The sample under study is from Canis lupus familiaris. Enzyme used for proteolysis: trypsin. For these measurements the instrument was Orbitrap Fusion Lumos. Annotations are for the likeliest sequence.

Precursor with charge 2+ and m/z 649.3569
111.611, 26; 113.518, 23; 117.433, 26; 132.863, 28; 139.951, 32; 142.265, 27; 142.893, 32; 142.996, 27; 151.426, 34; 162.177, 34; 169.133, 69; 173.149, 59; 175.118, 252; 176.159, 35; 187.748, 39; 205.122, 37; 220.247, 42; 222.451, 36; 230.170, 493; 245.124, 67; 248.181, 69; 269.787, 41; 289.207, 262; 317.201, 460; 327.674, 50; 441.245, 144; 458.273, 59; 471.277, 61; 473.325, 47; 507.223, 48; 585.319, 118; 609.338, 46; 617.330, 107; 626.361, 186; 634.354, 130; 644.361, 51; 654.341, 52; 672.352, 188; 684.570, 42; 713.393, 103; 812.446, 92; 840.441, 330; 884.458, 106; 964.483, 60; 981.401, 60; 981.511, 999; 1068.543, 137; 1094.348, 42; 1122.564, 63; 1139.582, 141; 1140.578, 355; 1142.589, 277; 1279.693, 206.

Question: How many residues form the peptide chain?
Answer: Number of residues: 11.

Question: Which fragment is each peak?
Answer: y1 at 175.118; y4 at 458.273; y6 at 626.361; y7 at 713.393; y9 at 884.458; y10 at 981.511; b1 at 317.201; b3 at 471.277; b4 at 585.319; b5 at 672.352; b7 at 840.441; y2-NH3 at 245.124; y4-NH3 at 441.245; y6-NH3 at 609.338; y10-NH3 at 964.483; b5-H2O at 654.341; a1 at 289.207; a7 at 812.446; cleaved tag at 230.170

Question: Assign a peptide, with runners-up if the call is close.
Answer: [TMT6plex]-SPGNSPAPVSR (99%)

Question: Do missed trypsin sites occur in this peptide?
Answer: The peptide contains none.

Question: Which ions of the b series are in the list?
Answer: b1, b3, b4, b5 and b7.

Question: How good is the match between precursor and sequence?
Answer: The error is +0.3 ppm relative to the theoretical m/z of 649.3567.